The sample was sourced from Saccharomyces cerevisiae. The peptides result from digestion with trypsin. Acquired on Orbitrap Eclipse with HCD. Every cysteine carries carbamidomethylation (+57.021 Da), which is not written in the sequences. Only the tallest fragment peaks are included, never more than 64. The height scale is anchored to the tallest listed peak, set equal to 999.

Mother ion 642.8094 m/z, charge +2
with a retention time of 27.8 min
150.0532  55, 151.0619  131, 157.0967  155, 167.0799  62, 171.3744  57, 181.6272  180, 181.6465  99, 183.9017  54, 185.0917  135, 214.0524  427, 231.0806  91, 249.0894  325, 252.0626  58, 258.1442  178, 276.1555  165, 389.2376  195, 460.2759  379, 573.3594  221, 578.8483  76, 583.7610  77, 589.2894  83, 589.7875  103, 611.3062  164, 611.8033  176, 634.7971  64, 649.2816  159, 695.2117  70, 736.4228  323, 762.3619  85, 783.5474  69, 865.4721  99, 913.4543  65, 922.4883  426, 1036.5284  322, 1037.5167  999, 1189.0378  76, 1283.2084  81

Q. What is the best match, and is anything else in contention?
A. {"TM(ox)NGEYIALEK": "near certain"}

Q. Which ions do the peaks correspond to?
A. y8 at 922.4883, y4 at 460.2759, b2 at 249.0894, y6 at 736.4228, y9 at 1036.5284, y5 at 573.3594, y3 at 389.2376, y2-H2O at 258.1442, y2 at 276.1555, b2-CH4SO at 185.0917, y7 at 865.4721, b2-H2O at 231.0806

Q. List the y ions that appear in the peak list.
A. y2, y3, y4, y5, y6, y7, y8 and y9.

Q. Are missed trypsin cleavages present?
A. The peptide contains none.

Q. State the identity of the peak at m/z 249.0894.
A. The annotation at m/z 249.0894 is b2, which stands for the first 2 residues (TM), charge 1+.

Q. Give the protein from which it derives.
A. Long-chain-fatty-acid--CoA ligase 1 (FAA1, P30624), residues 560 to 570.